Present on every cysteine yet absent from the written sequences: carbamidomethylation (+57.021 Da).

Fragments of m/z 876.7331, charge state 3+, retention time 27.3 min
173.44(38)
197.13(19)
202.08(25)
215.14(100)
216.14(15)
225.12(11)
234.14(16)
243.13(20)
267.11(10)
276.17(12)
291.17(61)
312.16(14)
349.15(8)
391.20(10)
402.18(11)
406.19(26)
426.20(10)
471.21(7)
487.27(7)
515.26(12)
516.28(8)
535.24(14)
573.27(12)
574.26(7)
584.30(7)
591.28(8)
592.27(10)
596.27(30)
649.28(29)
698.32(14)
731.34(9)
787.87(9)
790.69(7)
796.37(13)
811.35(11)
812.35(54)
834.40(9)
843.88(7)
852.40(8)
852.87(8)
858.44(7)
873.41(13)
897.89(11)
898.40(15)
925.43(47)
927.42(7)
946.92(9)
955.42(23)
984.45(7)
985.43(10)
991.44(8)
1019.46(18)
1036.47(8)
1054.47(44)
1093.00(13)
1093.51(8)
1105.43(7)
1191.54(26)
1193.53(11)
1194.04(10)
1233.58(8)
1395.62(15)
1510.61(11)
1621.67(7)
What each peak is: 234.14 y2+ +SK | 291.17 y3+ +G | 406.19 y4+ +D | 535.24 y5+ +E | 649.28 y6+ +N | 812.35 y7+ +Y | 925.43 y8+ +I | 1054.47 y9+ +E | 1191.54 y10+ +H | 596.27 y10++ | 1395.62 y12+ +GF | 698.32 y12++ | 897.89 y16++ | 955.42 y17++ +D | 1019.46 y18++ +K | 1093.00 y19++ +F | 1193.53 y21++ +SN | 243.13 b2+ +EI | 591.28 b5+ +SNF | 834.40 b7+ +KD | 1233.58 b11+ | 787.87 b14++ +GFH | 852.40 b15++ +E | 1036.47 y9-H2O+ | 1621.67 y14-NH3+ | 811.35 y14-NH3++ | 225.12 b2-H2O+ | 312.16 b3-H2O+ | 426.20 b4-H2O+ | 573.27 b5-H2O+ | 574.26 b5-NH3+ | 873.41 b8-H2O+ | 843.88 b15-NH3++ | 215.14 a2+ | 202.08 internal SN | 267.11 internal HE | 276.17 internal FK | 349.15 internal SNF | 898.40 y16++ iso1
Top hit: EISNFKDGVQDGFHEIYNEDGSK
Chance of being right: 0.99
Modifications: none; Chemical formula: C114H166N30O42; Precursor error: -0.0 ppm; Explained intensity: 75%; Bonds covered: 15 of 22; From protein: MORN repeat protein (HMPREF0397_0213, D5RAH8); Neutral mass: 2627.177 Da; Order not fixed by the main ion series: E1-I2, S3-N4, G8-D11, G12-F13, S22-K23

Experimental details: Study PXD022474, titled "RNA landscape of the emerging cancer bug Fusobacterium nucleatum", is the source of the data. Species: Fusobacterium nucleatum subsp. nucleatum ATCC 23726. Recorded for this sample: strain: ATCC 23726. Peptides were generated by digestion with trypsin. The instrument was Orbitrap Fusion, and the fragmentation method was HCD.